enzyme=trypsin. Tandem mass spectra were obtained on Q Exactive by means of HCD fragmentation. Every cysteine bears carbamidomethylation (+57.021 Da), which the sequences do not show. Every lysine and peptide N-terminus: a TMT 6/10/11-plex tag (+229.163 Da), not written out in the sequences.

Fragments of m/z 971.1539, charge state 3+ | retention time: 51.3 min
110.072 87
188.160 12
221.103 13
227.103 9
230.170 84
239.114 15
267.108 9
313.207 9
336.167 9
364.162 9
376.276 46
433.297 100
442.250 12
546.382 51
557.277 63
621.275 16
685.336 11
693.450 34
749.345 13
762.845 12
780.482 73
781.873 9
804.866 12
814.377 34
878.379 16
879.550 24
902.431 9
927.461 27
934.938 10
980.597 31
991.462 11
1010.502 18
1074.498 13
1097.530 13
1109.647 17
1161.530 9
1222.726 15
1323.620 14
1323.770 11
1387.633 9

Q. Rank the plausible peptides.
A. M(+15.99)EDQELM(+15.99)SPEHTLETVSFLGK (confident, 99%)

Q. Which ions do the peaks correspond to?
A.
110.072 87 Imm-H
188.160 12 ?
221.103 13 internal HT-H2O
227.103 9 internal PE
230.170 84 tag ion
239.114 15 internal HT
267.108 9 internal EH
313.207 9 ?
336.167 9 ?
364.162 9 internal PEH
376.276 46 y1
433.297 100 y2
442.250 12 b2-CH4SO
546.382 51 y3
557.277 63 b3-CH4SO
621.275 16 b3
685.336 11 b4-CH4SO
693.450 34 y4
749.345 13 ?
762.845 12 ?
780.482 73 y5
781.873 9 ?
804.866 12 ?
814.377 34 b5-CH4SO
878.379 16 b5
879.550 24 y6
902.431 9 ?
927.461 27 b6-CH4SO
934.938 10 ?
980.597 31 y7
991.462 11 b6
1010.502 18 ?
1074.498 13 b7-CH4SO
1097.530 13 ?
1109.647 17 y8
1161.530 9 b8-CH4SO
1222.726 15 y9
1323.620 14 ?
1323.770 11 y10
1387.633 9 b10-CH4SO

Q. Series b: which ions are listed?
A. b3, b5 and b6.

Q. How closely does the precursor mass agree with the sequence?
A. Referenced to the computed m/z of 971.1538, the error is +0.1 ppm.